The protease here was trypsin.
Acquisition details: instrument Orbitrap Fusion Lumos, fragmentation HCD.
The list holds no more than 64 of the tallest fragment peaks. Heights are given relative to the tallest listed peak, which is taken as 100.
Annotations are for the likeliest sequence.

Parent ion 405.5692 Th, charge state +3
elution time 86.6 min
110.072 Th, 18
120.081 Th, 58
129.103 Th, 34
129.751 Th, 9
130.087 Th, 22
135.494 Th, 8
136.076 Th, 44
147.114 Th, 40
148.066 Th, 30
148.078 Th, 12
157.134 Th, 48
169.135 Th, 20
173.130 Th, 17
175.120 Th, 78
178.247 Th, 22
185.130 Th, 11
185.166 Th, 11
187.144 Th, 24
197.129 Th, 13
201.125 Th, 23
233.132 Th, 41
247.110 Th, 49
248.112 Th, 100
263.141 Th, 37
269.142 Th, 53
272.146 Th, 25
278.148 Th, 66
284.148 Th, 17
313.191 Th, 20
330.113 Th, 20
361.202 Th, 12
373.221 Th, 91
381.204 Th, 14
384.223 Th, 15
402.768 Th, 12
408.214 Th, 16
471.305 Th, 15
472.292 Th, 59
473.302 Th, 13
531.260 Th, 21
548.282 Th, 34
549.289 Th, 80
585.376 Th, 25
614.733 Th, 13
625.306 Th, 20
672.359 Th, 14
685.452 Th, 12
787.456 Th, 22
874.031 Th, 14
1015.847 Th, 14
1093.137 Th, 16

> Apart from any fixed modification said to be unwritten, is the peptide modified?
Yes. Modification list: oxidation on M5.

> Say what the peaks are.
175.120 (y1 +R); 373.221 (y3 +PT); 472.292 (y4 +V); 585.376 (y5 +I); 185.130 (b2 +AI); 313.191 (b3 +Q); 384.223 (b4 +A); 531.260 (b5 +M(ox)); 157.134 (a2)

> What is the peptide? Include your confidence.
AIQAM(ox)VIVPTR - 99%

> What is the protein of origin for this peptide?
ATP-dependent RNA helicase cgh-1 (cgh-1, Q95YF3), residues 111 to 121.

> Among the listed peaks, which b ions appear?
b2, b3, b4 and b5.

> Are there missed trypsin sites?
It has none.

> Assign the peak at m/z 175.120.
Identity of m/z 175.120: y1 - the last residue (R), charge 1+.